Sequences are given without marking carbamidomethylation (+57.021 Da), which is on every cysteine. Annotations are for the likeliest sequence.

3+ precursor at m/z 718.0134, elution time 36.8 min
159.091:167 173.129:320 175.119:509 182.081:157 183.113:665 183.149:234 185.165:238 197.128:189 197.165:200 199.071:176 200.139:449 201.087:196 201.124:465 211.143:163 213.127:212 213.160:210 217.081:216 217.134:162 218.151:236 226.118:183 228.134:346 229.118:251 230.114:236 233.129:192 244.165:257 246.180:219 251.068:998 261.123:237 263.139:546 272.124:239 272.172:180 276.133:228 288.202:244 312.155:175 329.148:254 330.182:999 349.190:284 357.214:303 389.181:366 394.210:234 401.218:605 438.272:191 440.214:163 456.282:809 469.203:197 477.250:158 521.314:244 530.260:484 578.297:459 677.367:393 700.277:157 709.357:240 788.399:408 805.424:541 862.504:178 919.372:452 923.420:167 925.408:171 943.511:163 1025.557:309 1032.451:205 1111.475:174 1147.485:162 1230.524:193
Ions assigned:
| m/z | ion |
|---|---|
| 218.151 | y2+ |
| 349.190 | y3+ |
| 477.250 | y4+ |
| 578.297 | y5+ |
| 677.367 | y6+ |
| 805.424 | y7+ |
| 919.372 | b9+ |
| 1032.451 | b10+ |
| 1147.485 | b11+ |
| 200.139 | y2-H2O+ |
| 201.124 | y2-NH3+ |
| 330.182 | y6-H2O++ |
| 788.399 | y7-NH3+ |
| 394.210 | y7-H2O++ |
| 1230.524 | b12-H2O+ |
| 276.133 | int FGA |
Sequences that fit:
- GTCSHTFGALDTVQVTQMAK (confidence 0.90)
PTMs: only the fixed ones; Elemental formula: C90H146N26O31S2; Theoretical neutral mass: 2151.0089 Da; Mass error: +4.4 ppm; Backbone bonds with an ion: 9 of 19; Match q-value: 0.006; Precursor neutral mass: 2151.018 Da; Residues the ladder does not order: G1-A9, T12-V13, A19-K20

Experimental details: The digesting enzyme was trypsin. Spectra were acquired by HCD fragmentation; the instrument was Q Exactive.